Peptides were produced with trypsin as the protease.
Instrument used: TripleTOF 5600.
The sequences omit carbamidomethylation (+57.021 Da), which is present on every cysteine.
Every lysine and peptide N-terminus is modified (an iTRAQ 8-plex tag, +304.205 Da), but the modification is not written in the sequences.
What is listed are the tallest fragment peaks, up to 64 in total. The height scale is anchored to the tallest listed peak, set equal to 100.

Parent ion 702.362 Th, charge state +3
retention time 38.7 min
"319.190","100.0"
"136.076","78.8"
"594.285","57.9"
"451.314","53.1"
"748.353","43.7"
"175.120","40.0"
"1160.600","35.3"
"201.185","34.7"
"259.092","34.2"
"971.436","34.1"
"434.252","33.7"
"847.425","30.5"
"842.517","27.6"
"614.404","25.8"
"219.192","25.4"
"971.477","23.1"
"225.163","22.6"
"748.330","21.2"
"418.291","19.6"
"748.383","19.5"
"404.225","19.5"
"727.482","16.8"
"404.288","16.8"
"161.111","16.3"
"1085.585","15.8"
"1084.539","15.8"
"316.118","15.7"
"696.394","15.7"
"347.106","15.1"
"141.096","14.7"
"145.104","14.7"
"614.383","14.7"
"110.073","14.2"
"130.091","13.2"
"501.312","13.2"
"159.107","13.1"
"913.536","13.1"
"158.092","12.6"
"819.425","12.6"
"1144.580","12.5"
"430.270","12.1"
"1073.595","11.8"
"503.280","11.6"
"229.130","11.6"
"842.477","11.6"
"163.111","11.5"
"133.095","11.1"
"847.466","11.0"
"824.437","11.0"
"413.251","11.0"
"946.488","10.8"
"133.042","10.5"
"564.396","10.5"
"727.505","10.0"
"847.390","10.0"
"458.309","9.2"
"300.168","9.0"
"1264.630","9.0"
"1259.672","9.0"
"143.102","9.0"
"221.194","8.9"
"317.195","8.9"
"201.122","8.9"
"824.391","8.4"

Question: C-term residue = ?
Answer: Residue: arginine (R).

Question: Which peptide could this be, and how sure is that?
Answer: QCPGVVSCADILALAAR, probability 99%

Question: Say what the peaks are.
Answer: 175.120: y1; 1160.600: y11; 842.517: y8; 614.404: y6; 727.482: y7; 501.312: y5; 913.536: y9; 158.092: y1-NH3; 430.270: y4; 1073.595: y10; 229.130: y2-NH3; 413.251: y4-NH3; 133.042: Imm-C(cam); 300.168: y3-NH3; 1259.672: y12; 317.195: y3